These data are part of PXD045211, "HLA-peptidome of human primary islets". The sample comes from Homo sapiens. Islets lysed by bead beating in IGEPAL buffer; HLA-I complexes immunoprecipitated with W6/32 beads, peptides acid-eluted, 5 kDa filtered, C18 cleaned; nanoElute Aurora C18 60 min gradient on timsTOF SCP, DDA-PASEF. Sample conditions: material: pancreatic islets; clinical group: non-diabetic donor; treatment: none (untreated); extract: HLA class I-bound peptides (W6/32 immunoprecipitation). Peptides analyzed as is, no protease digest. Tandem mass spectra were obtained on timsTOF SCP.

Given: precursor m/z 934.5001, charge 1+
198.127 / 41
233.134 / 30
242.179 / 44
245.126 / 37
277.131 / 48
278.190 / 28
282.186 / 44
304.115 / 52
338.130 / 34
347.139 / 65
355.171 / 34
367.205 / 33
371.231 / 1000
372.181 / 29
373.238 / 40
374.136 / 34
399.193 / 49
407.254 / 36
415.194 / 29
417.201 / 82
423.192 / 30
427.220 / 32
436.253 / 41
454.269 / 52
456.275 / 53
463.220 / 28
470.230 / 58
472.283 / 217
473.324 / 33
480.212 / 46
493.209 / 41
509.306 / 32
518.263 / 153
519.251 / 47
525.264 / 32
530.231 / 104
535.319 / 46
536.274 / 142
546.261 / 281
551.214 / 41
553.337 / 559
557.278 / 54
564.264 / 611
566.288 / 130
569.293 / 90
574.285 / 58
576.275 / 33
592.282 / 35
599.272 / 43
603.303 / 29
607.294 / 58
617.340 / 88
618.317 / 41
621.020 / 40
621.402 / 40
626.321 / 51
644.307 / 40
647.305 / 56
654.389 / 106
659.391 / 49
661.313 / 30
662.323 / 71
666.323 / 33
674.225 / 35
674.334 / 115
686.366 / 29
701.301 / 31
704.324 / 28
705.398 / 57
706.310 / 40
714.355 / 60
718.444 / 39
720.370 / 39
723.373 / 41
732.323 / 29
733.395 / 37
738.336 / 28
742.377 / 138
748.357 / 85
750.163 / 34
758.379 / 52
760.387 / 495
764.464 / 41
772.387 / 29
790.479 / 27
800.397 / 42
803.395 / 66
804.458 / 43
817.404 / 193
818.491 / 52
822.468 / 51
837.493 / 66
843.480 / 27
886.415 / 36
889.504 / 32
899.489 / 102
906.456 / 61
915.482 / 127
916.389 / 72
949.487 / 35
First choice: FLSDTPVGV
How sure: 99%
Modifications: none
Elemental formula: C43H67N9O14
Monoisotopic mass: 933.4807 Da
Error: +12.9 ppm
Share of listed intensity explained: 43%
Bonds covered: 6 of 8
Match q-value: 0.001
Species: Homo sapiens
Residues the ladder does not order: F1-L2, S3-D4
Peak annotations:
304.115: int. SDT
371.231: y4
417.201: int. LSDT
454.269: y5-H2O
463.220: b4
472.283: y5
536.274: a5
546.261: b5-H2O
564.264: b5
569.293: y6-H2O
661.313: b6
674.334: y7
742.377: b7-H2O
760.387: b7
817.404: b8